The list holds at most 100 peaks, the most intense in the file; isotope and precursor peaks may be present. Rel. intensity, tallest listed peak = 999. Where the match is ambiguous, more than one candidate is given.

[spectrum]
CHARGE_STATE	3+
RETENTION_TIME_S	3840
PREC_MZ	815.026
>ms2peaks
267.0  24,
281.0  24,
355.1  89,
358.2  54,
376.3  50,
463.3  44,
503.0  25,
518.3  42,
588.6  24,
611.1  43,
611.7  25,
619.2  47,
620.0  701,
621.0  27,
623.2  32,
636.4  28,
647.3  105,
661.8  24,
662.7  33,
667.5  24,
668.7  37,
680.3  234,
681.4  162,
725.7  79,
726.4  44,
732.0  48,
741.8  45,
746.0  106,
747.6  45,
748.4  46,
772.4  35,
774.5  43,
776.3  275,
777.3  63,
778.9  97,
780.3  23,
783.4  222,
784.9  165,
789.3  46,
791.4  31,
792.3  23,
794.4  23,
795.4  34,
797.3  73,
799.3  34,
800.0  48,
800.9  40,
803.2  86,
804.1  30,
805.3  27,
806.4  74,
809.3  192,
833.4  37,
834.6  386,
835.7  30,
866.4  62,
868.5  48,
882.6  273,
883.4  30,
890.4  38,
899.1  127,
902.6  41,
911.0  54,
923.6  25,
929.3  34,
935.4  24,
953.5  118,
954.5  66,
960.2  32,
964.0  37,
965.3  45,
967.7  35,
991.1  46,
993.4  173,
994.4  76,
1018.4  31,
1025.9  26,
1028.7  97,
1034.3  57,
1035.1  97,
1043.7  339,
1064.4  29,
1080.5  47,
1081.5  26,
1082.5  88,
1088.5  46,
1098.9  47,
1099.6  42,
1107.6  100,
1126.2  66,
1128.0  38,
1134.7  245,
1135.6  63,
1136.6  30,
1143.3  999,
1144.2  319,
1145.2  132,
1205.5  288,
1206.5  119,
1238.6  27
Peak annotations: 376.3 y1, 463.3 y2, 518.3 b2, 620.0 y9++, 647.3 b3, 680.3 y4, 746.0 b10++, 776.3 b4, 777.3 b4 isotope, 789.3 b11++, 791.4 y5-H2O, 833.4 b5, 834.6 y13++, 866.4 y6, 882.6 b13++, 899.1 y14++, 953.5 y7, 954.5 y7 isotope, 993.4 b6, 994.4 b6 isotope, 1043.7 y16++, 1082.5 y8, 1205.5 b8, 1206.5 b8 isotope, 1238.6 y9
Peptide candidates:
1. [+229.1629]-QC[+57.0215]EEGC[+57.0215]PDRESGEGC[+57.0215]SK[+229.1629] [99%]
PTMs: a TMT 6/10/11-plex tag on the N-terminus, carbamidomethylation on C2, carbamidomethylation on C6, carbamidomethylation on C15 and a TMT 6/10/11-plex tag on K17
Monoisotopic mass: 2442.0616 Da
Explained intensity: 42%
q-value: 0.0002
Protein: 17S U2 SnRNP complex component HTATSF1 (Htatsf1, A6KSQ2)
Protein's organism: Rattus norvegicus
Observed mass: 2442.056 Da

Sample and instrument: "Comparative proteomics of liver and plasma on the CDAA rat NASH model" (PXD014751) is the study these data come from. Derived from Rattus norvegicus. Recorded for this sample: strain: Han Wistar (RjHan:WI); time: 12 weeks on diet; diet: CDAA and CSAA animals mixed in one TMT plex. Protease for the digest: trypsin. Instrument: Orbitrap Fusion Lumos; fragmentation: CID. The fragment scans are low resolution (about ±0.5 m/z).